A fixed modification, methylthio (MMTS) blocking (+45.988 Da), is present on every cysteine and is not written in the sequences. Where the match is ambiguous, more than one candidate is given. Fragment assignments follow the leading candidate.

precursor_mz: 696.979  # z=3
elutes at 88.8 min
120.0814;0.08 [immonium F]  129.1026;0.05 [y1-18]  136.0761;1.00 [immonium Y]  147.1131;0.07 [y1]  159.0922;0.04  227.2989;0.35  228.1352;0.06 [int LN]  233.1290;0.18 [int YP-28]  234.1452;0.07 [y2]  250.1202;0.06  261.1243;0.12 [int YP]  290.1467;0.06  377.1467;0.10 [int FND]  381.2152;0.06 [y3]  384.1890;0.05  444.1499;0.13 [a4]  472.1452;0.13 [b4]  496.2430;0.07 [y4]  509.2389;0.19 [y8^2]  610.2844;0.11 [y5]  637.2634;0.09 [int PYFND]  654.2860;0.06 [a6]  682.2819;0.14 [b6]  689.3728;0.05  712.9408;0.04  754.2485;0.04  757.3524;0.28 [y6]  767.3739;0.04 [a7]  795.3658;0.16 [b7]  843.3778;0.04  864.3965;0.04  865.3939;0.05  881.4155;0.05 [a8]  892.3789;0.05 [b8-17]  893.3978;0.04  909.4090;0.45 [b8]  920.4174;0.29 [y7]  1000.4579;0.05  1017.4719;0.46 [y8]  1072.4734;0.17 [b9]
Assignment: ACNHPLLNYPYFNDFSK (99%)
PTMs: only the fixed ones | Chemical formula: C96H133N23O26S2 | Explained intensity: 84% | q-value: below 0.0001

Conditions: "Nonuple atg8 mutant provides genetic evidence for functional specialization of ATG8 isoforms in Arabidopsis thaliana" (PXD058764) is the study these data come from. Source species: Arabidopsis thaliana. Experimental condition: strain: Col-0; material: seedlings, 7-day-old; extract: streptavidin pull-down of biotinylated proteins, on-bead trypsin digest. The proteins were cleaved with trypsin. For these measurements the instrument was Orbitrap Exploris 480 and fragmentation was done by HCD.